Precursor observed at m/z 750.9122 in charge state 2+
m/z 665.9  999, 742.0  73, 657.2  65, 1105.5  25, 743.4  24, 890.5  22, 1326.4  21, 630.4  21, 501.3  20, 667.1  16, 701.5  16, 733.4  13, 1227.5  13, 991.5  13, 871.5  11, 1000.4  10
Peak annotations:
  501.3 y4
  630.4 y5
  743.4 y6
  890.5 y7
  991.5 y8
  1105.5 y9
  665.9 y11++
  871.5 b8
  1000.4 b9
  742.0 p-H2O++
Proposed peptide: VAPQNTFLENIVR [0.99]
Calculated monoisotopic mass: 1499.8096 Da
Intensity explained: 89%
Backbone bonds with an ion: 7 of 12
Neutral mass: 1499.810 Da
Peptide ends: one end was not made by the enzyme

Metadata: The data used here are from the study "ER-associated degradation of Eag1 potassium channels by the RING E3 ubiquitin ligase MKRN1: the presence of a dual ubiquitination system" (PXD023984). The biological material was derived from Homo sapiens. Sample conditions: strain: HEK293T; material: cells; genotype: Eag1 (KCNH1) overexpression; treatment: MG132; dose: 10 µM; time: 6 h; extract: anti-Eag1 immunoprecipitate, SDS-PAGE gel band, in-gel trypsin digest; method: nanoLC-MS/MS, C18, positive mode, data-dependent CID, Orbitrap. Cleaved with trypsin. Fragment tolerance: 0.5 m/z.